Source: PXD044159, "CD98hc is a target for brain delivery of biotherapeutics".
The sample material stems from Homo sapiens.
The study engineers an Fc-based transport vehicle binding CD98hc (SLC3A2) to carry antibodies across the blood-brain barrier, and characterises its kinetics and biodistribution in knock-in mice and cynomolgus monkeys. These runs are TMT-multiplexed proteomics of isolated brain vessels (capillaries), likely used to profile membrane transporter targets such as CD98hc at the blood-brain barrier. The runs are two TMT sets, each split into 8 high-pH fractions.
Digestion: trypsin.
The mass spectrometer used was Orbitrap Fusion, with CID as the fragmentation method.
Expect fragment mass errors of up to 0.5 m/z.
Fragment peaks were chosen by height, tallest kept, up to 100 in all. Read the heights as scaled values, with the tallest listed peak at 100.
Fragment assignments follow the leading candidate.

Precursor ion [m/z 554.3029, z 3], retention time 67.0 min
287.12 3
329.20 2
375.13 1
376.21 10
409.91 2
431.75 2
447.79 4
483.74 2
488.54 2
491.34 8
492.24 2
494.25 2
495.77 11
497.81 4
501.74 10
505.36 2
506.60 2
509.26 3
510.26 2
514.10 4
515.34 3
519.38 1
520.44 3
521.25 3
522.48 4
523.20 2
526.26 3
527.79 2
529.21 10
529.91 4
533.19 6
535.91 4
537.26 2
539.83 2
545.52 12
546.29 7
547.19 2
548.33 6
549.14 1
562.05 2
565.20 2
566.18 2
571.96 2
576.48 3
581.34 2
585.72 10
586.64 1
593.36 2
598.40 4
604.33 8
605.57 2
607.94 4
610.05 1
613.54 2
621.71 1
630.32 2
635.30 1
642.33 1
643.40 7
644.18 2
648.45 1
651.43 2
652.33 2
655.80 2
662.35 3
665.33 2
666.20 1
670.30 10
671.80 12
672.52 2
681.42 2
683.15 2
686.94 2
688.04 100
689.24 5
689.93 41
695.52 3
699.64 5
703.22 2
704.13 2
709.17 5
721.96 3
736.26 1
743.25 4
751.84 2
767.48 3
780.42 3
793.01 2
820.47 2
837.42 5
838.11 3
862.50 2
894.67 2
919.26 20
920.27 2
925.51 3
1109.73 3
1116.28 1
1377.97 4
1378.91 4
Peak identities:
m/z 376.21: y1 +K[+229.1629]
m/z 491.34: y2 +D
m/z 604.33: y3 +L
m/z 767.48: y4 +Y
m/z 509.26: y6^2 +HI
m/z 688.04: y9^2 +PM[+15.9949]I
m/z 501.74: y10^3 +Q
m/z 780.42: y11^2 +G
m/z 287.12: b3 +TGQ
m/z 447.79: b8^2
m/z 529.21: b9^2 +Y
m/z 585.72: b10^2 +L
m/z 643.40: b11^2 +D
m/z 862.50: y5-H2O
m/z 495.77: y10-H2O^3
m/z 514.10: b5-NH3
m/z 492.24: y2 iso1
Shortlist:
  TGQPM[+15.9949]IHIYLDK[+229.1629] (75%)
  TGQP[+15.9949]MIHIYLDK[+229.1629] (20%)
Taxon: Homo sapiens
Measured neutral mass: 1659.887 Da